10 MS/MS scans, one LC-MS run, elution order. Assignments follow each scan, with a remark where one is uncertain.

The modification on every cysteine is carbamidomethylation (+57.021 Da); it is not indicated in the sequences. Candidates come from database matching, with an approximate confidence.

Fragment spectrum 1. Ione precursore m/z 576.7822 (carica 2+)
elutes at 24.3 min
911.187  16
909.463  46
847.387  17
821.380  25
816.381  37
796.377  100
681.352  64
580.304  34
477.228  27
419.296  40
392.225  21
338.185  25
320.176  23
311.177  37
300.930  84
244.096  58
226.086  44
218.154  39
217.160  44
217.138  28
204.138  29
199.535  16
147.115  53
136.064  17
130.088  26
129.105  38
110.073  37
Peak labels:
ion	m/z
y1	147.115
y2	204.138
y4	392.225
y6	580.304
y7	681.352
y8	796.377
y9	909.463
b2	244.096
y1-H2O	129.105
y1-NH3	130.088
b2-H2O	226.086
Call: ENIDTSTSTGK (confidence 98%)
Calculated monoisotopic mass: 1151.5306 Da; Precursor error: +16.7 ppm

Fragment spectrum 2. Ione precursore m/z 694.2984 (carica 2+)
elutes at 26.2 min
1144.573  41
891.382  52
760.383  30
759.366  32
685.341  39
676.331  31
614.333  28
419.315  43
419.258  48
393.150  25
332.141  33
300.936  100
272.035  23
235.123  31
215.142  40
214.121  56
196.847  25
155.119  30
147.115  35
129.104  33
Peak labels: no ion series assigned
Call: none found

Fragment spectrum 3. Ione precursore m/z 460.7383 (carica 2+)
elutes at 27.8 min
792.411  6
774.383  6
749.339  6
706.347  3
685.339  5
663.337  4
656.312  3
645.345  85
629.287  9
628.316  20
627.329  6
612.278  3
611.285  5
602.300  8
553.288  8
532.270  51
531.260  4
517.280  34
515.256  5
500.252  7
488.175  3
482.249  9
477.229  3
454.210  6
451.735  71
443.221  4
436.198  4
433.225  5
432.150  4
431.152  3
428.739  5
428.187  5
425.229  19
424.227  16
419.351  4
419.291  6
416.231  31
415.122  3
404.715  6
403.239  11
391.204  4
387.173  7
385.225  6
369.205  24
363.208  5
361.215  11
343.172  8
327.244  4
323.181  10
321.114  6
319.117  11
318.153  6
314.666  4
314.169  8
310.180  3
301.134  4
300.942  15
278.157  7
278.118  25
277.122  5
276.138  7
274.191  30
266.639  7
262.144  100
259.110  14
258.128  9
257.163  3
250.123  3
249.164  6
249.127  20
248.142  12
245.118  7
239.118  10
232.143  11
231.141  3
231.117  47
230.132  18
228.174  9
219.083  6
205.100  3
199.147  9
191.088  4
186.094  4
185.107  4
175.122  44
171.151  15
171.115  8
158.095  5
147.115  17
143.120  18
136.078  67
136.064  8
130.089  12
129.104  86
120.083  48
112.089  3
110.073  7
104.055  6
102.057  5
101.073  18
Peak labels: no ion series assigned
Call: none found

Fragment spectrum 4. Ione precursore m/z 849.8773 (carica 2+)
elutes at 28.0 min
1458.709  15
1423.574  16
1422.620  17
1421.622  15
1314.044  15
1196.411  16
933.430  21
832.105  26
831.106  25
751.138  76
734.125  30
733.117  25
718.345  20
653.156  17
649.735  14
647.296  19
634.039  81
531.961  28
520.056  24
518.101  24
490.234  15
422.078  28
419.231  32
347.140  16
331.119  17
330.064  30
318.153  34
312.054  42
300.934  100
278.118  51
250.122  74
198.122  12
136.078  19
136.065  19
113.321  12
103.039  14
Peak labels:
ion	m/z
y5	490.234
y7	718.345
y9	933.430
y14	1421.622
b2	278.118
b3-H2O	347.140
a2	250.122
imm. Y	136.078
y14 M+1	1422.620
Call: NYSNGTENTDLKGGDN (confidence 90%)
Calculated monoisotopic mass: 1697.7129 Da; Precursor error: +16.0 ppm

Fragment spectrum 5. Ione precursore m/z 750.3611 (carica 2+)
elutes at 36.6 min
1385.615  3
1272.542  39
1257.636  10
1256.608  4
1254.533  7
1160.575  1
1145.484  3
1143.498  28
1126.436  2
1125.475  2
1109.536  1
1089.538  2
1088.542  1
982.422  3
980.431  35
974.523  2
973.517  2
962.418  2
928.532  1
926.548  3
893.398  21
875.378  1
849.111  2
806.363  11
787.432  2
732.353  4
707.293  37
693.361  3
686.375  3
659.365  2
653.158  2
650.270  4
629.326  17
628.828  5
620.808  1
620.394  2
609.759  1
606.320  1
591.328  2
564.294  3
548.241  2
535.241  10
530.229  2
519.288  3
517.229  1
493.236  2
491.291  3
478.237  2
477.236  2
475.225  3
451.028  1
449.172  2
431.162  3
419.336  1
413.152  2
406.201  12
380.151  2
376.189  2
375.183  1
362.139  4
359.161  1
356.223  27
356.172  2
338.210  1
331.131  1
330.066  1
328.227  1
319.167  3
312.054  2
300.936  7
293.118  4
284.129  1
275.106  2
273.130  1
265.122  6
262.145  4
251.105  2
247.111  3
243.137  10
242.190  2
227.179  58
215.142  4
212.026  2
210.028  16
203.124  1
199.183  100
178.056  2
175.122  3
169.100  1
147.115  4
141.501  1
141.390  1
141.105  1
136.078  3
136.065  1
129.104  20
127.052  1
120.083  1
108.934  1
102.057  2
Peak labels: no ion series assigned
Call: unknown

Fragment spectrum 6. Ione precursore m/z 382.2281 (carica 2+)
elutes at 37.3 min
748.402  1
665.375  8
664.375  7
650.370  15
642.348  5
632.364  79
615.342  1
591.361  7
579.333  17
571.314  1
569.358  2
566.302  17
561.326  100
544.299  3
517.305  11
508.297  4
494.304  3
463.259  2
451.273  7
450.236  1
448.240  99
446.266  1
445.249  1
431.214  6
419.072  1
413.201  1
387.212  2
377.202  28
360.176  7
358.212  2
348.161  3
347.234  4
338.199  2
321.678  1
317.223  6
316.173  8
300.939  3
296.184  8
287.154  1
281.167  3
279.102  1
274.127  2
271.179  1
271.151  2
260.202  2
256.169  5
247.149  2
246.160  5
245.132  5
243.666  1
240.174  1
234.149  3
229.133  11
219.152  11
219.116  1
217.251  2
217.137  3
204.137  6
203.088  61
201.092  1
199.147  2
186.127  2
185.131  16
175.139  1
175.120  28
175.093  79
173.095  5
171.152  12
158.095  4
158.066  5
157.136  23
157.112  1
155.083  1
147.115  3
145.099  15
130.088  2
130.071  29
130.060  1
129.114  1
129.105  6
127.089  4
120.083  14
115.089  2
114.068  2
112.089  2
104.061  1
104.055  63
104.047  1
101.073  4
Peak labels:
ion	m/z
y1	147.115
y2	204.137
y3	317.223
y4	446.266
y5	517.305
y6	664.375
b2	247.149
y1-H2O	129.105
y1-NH3	130.088
y2-H2O	186.127
a2	219.152
imm. F	120.083
Call: VFAEIGK (confidence 90%)
Calculated monoisotopic mass: 762.4276 Da; Precursor error: +18.4 ppm

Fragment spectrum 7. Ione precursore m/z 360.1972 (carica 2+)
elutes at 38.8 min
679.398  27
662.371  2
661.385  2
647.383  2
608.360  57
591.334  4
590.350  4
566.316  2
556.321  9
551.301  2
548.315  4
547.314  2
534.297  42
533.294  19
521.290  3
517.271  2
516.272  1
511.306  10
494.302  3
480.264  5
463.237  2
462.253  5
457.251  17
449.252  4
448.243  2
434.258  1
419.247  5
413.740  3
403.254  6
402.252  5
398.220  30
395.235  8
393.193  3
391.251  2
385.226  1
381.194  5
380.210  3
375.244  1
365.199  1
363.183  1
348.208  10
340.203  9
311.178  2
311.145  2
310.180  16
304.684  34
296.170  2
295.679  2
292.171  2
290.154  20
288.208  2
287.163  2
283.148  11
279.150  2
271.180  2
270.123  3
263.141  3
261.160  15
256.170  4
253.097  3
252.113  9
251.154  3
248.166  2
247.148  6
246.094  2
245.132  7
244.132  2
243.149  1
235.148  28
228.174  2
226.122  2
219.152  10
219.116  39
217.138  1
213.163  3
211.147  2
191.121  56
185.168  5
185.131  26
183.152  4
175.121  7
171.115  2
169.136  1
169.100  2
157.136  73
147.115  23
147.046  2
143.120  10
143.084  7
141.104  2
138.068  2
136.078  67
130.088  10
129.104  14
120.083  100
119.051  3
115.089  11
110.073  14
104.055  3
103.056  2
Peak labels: no ion series assigned
Call: unidentified

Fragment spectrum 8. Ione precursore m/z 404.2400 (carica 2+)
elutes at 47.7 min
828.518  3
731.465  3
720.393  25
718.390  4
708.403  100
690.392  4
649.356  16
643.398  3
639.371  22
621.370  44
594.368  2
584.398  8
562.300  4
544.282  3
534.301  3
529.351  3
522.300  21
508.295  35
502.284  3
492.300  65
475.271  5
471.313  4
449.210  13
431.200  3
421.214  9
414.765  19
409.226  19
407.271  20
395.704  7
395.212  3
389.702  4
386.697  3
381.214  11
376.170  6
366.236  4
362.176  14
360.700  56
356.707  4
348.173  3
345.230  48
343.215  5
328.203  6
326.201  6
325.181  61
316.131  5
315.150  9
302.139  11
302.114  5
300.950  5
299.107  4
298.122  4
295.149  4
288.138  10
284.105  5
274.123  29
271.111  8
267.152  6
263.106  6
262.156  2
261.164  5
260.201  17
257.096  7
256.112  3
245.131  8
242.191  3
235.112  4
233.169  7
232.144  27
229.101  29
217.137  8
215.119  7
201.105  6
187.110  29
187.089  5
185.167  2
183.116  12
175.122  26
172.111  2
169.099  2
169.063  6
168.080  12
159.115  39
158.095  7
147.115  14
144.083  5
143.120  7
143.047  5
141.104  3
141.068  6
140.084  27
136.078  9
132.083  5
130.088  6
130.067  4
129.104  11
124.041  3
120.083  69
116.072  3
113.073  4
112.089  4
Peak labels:
ion	m/z
y1	147.115
y2	260.201
y3	407.271
y4	522.300
y5	621.370
y6	708.403
b2	187.110
y1-H2O	129.104
y1-NH3	130.088
y2-H2O	242.191
y6-H2O	690.392
b2-H2O	169.099
a2	159.115
int SVD	302.139
int VDF	362.176
int SVDF	449.210
imm. F	120.083
Call: VSVDFLK (confidence 95%)
Calculated monoisotopic mass: 806.4538 Da; Precursor error: +14.4 ppm

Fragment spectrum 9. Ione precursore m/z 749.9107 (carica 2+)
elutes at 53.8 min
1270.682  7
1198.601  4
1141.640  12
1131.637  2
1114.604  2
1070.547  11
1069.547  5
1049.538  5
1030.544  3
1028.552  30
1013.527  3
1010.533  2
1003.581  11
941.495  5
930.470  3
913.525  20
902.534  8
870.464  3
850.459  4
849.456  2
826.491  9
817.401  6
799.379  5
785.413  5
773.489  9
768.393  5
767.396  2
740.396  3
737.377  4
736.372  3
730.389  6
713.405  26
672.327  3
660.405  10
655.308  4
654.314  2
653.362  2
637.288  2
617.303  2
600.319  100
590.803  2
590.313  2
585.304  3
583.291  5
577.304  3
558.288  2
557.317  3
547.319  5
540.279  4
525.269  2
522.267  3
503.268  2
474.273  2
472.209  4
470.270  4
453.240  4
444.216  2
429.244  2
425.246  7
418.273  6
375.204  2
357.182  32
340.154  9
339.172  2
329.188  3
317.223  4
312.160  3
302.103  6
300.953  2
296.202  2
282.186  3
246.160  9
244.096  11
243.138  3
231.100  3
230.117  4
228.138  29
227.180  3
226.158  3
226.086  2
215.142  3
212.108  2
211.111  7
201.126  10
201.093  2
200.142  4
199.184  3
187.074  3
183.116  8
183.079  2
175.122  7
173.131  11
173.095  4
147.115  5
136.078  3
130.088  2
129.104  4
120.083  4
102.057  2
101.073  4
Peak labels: no ion series assigned
Call: no reliable match

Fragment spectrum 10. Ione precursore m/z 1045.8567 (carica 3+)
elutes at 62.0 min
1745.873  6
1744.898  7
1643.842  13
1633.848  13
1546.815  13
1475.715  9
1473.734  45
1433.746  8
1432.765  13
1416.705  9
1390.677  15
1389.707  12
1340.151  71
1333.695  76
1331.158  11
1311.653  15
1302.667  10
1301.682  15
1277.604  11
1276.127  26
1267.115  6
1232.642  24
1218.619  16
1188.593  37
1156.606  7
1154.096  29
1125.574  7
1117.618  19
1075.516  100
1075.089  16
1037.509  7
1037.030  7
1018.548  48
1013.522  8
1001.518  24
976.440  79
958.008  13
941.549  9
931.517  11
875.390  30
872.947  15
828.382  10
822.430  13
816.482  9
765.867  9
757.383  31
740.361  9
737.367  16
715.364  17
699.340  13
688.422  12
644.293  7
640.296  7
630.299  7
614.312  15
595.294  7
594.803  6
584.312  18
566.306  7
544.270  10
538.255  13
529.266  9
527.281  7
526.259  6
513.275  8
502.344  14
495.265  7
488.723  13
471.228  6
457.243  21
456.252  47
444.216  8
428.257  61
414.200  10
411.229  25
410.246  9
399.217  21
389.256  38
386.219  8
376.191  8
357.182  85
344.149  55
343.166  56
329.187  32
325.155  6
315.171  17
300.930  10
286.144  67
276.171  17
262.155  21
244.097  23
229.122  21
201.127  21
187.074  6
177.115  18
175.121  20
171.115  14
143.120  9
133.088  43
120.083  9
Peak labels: no ion series assigned
Call: not identified

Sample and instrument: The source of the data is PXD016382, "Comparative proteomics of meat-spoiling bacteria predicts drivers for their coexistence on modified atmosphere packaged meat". Cleaved with trypsin. MS instrument: Q Exactive HF-X | fragmentation: HCD.